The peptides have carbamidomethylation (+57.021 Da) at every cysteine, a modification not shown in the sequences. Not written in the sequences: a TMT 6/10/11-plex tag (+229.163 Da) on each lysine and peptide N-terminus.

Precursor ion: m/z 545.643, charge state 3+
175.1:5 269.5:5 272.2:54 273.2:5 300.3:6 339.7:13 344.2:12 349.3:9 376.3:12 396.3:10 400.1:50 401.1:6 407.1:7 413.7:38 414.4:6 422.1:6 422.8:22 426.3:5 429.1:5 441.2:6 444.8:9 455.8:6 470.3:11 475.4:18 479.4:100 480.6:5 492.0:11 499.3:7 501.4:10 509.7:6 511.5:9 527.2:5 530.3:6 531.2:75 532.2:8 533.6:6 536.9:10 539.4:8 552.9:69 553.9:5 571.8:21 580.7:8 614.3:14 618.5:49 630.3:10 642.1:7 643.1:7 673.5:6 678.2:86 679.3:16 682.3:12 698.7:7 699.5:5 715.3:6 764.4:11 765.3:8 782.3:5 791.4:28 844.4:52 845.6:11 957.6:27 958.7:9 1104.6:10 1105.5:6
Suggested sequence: LSLATELFMQPR
Reliability: 99%
Alternative assignments: n/a
Chemical formula: C71[13C]4H124N17[15N]O20S
Calculated mass: 1633.9065 Da
Explained intensity: 74%
Neutral mass: 1633.907 Da
Order taken from the database: L1-A4
Interpreted peaks:
- 175.1: y1
- 272.2: y2
- 400.1: y3
- 531.2: y4
- 678.2: y5
- 339.7: y5^2
- 791.4: y6
- 396.3: y6^2
- 511.5: y8^2
- 614.3: b4
- 715.3: b5
- 844.4: b6
- 422.8: b6^2
- 957.6: b7
- 479.4: b7^2
- 1104.6: b8
- 552.9: b8^2
- 618.5: b9^2
- 682.3: b10^2
- 413.7: b6-H2O^2
- 470.3: b7-H2O^2
- 673.5: b10-H2O^2
- 401.1: y3 iso1
- 532.2: y4 iso1
- 679.3: y5 iso1
- 845.6: b6 iso1
- 958.7: b7 iso1
- 1105.5: b8 iso1

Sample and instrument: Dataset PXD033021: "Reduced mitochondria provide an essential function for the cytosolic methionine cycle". Organism of origin: Paratrimastix pyriformis. Experimental condition: material: cells; tmt channels: differential centrifugation subcellular fractions (LOPIT). Proteolysis was carried out with trypsin. Instrument and fragmentation method: Orbitrap Fusion, CID. Fragment tolerance: 0.5 m/z.